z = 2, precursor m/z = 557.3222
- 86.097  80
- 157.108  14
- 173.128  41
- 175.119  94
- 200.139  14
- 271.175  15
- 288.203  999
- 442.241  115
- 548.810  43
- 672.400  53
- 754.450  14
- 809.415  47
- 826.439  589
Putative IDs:
* RLGDVLGDIR (probable, 90%)
PTMs: none | Chemical formula: C47H84N16O15 | Precursor error: -0.3 ppm | Backbone bonds with an ion: 3 of 9 | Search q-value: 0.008 | From protein: Acetyltransferase component of pyruvate dehydrogenase complex (aceF, Q88QZ6) | Protein's organism: Pseudomonas putida | Neutral mass: 1112.630 Da | Order not shown by the fragments: R1-D4, V5-D8
Fragment annotation: imm(L/I) at 86.097, y1-H2O at 157.108, y1 at 175.119, y2-NH3 at 271.175, y2 at 288.203, b4 at 442.241, precursor-NH3++ at 548.810, y6 at 672.400, b8-NH3 at 809.415, b8 at 826.439

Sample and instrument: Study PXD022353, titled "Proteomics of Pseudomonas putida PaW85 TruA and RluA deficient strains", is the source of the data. This one is from Pseudomonas putida KT2440. Sample conditions: strain: PaW85 (KT2440 isogenic); material: whole cells; genotype: wild type; medium: M9 glucose + casamino acids; time: mid-log phase. Enzyme: trypsin. Spectra from LTQ Orbitrap XL.